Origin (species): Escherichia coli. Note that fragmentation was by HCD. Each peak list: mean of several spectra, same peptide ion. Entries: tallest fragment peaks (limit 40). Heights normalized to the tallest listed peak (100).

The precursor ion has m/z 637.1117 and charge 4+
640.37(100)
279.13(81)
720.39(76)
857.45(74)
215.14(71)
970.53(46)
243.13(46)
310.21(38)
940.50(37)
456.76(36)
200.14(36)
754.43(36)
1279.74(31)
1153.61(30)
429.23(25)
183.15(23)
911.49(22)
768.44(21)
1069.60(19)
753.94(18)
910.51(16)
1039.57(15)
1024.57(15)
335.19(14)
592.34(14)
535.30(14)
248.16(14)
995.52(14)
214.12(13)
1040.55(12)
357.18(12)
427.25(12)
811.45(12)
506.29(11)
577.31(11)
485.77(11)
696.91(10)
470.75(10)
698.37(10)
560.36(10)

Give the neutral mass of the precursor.
From (m/z − 1.00728) × 4 we get 2544.418 Da.

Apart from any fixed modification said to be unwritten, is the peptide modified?
None to report.

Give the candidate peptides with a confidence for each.
LENIRQWVNLPLVLHGASGLSTK
Posterior probability: 99%

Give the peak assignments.
ion	m/z
int VN	214.12
a2	215.14
b2	243.13
y2	248.16
int PLV	310.21
y3	335.19
b3	357.18
y13^3	427.25
y9^2	429.23
b7^2	470.75
y10^2	485.77
y11^2	535.30
int PLVLH	560.36
b9^2	577.31
y13^2	640.37
y14^2	696.91
y8	720.39
y15^2	753.94
b6	754.43
y21^3	768.44
y22^3	811.45
y9	857.45
b7	940.50
y10	970.53
b8	1039.57
y11	1069.60
b9	1153.61
y13	1279.74

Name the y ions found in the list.
y2, y3, y8, y9, y10, y11, y13, y14, y15, y21 and y22.

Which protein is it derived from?
D-tagatose-1,6-bisphosphate aldolase subunit GatY (gatY, P0C8J6), residues 194 to 216.

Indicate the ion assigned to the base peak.
The signal at m/z 640.37 corresponds to y13^2, namely the last 13 residues (PLVLHGASGLSTK), charge 2+.

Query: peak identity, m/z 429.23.
The annotation at m/z 429.23 is y9^2, which stands for the last 9 residues (HGASGLSTK), charge 2+.